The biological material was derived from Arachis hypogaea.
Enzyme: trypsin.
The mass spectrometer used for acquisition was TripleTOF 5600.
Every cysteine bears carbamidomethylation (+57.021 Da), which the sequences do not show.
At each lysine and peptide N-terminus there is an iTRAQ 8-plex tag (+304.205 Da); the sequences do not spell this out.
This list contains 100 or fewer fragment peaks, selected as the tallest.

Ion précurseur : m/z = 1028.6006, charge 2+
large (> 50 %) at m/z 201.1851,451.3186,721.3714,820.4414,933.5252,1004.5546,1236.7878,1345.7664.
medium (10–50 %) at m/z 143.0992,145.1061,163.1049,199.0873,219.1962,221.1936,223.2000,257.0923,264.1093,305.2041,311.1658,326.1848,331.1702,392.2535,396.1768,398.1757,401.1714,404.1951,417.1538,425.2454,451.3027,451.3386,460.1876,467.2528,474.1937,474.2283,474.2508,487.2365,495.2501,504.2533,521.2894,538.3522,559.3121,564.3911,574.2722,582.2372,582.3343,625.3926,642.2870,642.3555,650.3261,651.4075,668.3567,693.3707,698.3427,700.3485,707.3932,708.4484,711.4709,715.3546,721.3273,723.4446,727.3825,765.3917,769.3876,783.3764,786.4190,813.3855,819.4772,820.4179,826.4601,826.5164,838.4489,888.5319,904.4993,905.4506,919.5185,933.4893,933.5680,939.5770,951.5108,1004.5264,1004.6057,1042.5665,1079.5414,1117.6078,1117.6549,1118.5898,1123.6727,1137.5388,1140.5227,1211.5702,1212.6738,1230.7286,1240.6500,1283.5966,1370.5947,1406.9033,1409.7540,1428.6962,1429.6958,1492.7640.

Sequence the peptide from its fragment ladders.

A precursor at m/z 1028.6006 with charge 2+ means a neutral mass of 2055.187 Da.

For the y series, read from the C-terminus and start from water plus a proton (19.018):
y1 451.3186: +432.3008 = K(+304.21)
y2 564.3911: +113.0725 = L/I
y3 711.4709: +147.0798 = F
y5 939.5770: +228.1061 = tentatively D + L/I, or E + V, or M + P, order unknown
y? 1236.7878: +297.2108 = an unread stretch
y? 1406.9033: +170.1155 = tentatively A + V, or G + L/I, order unknown
Final y -> MH+: 649.29 = an unread stretch

b ladder, read from the N-terminal end, beginning with a proton (1.007):
b2 521.2894: +520.2821 = tentatively D + T, or E + S, after taking off the terminal +304.21, order unknown
b3 650.3261: +129.0367 = E
b4 721.3714: +71.0453 = A
b5 820.4414: +99.0700 = V
b6 933.5252: +113.0838 = L/I
b7 1004.5546: +71.0294 = A
b8 1117.6549: +113.1003 = L/I
b9 1230.7286: +113.0737 = L/I
b10 1345.7664: +115.0378 = D
Last b ion to MH+ minus water: 692.42 = an unread stretch

Combined: [520.2821]EAVLALLDFLK. These steps give only the mass of each gap. Each L may be isoleucine.

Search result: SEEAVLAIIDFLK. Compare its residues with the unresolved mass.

[iTRAQ8plex]-SE accounts for the 520.2821 gap (calc. 520.280).
Its calculated mass is 2055.208 Da, and the precursor gives 2055.187.

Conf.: 0.99
Peak annotations: 451.32 is y1, 564.39 is y2, 711.47 is y3, 939.58 is y5, 1236.79 is y8, 1406.90 is y10, 521.29 is b2, 650.33 is b3, 721.37 is b4, 820.44 is b5, 933.53 is b6, 1004.55 is b7, 1117.65 is b8, 1230.73 is b9, 1345.77 is b10, 693.37 is a4